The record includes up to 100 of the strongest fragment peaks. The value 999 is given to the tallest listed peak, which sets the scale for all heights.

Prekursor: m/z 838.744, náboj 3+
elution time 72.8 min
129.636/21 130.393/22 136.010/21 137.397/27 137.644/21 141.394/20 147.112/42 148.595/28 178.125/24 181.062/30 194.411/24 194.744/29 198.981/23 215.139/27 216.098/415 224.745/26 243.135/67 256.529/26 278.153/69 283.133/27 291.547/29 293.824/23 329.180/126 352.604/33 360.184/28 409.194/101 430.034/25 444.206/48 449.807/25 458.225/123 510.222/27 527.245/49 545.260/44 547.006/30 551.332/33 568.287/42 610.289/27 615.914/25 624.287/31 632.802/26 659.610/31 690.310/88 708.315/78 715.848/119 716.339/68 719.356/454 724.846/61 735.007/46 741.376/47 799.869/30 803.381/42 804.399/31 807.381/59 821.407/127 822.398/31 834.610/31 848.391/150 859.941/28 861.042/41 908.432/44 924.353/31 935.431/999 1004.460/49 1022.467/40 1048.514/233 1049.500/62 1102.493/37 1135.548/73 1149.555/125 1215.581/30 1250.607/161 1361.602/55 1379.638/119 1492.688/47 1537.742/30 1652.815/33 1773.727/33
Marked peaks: 147.112 y1, 278.153 y2, 409.194 y3, 719.356 y6, 360.184 y6 2+, 848.391 y7, 935.431 y8, 1048.514 y9, 1149.555 y10, 1250.607 y11, 1379.638 y12, 216.098 b2, 329.180 b3, 458.225 b4, 545.260 b5, 708.315 b6, 821.407 b7, 908.432 b8, 1022.467 b9, 1135.548 b10, 527.245 b5-H2O, 690.310 b6-H2O, 803.381 b7-H2O, 1004.460 b9-H2O, 215.139 internal TI, 243.135 internal LE, 444.206 internal SNIE
Best candidate: SQLESYISNIETTISEPNVMMK
Match confidence: 0.99
Mods: none | Elemental formula: C107H176N26O39S2 | Explained intensity: 69% | Cleavages seen: 18 of 21 | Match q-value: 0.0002 | Organism: Schizosaccharomyces pombe | Observed mass: 2513.210 Da | Order not fixed by the main ion series: S1-Q2, P17-V19

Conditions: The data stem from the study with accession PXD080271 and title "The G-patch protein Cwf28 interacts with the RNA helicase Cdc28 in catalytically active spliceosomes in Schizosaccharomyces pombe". Organism: Schizosaccharomyces pombe. Experimental condition: strain: h- cwf28-TAP::KanMX4; genotype: Cwf28 C-terminally TAP-tagged; material: tandem affinity purification eluate from cells; treatment: bait: Cwf28-TAP; medium: YE + 5S, 32 °C; extract: tandem affinity purification, tryptic digest. For digestion, trypsin was used. Instrument: LTQ Orbitrap Elite, HCD.